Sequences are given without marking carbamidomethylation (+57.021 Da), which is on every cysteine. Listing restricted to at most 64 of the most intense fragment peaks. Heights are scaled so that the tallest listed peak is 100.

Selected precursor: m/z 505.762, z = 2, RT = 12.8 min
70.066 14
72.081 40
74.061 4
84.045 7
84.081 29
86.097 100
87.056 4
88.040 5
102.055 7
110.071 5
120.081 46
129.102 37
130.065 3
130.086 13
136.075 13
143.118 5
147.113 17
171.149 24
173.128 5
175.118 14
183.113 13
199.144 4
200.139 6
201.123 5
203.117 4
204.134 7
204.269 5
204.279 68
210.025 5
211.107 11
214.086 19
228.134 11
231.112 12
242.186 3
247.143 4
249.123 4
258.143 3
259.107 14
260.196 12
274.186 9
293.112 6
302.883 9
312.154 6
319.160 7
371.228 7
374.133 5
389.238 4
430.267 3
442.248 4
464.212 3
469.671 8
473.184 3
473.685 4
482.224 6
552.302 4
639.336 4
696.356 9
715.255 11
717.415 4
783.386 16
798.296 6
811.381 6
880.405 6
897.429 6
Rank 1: LNSGSYELK
How sure: 99%
Could also be: none in contention
Chemical formula: C44H71N11O16; Calculated monoisotopic mass: 1009.5080 Da; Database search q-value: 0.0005; From protein: Titin (Ttn, A2ASS6); Residues: 28727-28735; Protein's organism: Mus musculus
Peak identities:
84.045 → imm E-H2O
84.081 → imm K-NH3
86.097 → imm L/I
87.056 → imm N
102.055 → imm E
129.102 → y(1)-H2O
130.086 → y(1)-NH3
136.075 → imm Y
147.113 → y(1)
200.139 → a(2)
211.107 → b(2)-NH3
228.134 → b(2)
242.186 → y(2)-H2O
260.196 → y(2)
371.228 → y(3)-H2O
389.238 → y(3)
552.302 → y(4)
639.336 → y(5)
696.356 → y(6)
783.386 → y(7)
880.405 → y(8)-NH3
897.429 → y(8)

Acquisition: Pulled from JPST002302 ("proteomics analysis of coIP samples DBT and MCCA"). The sample is from Mus musculus. Experimental condition: treatment: IgG control pull-down. Protease for the digest: trypsin. The peptide ions were fragmented by HCD; the mass spectrometer was Q Exactive.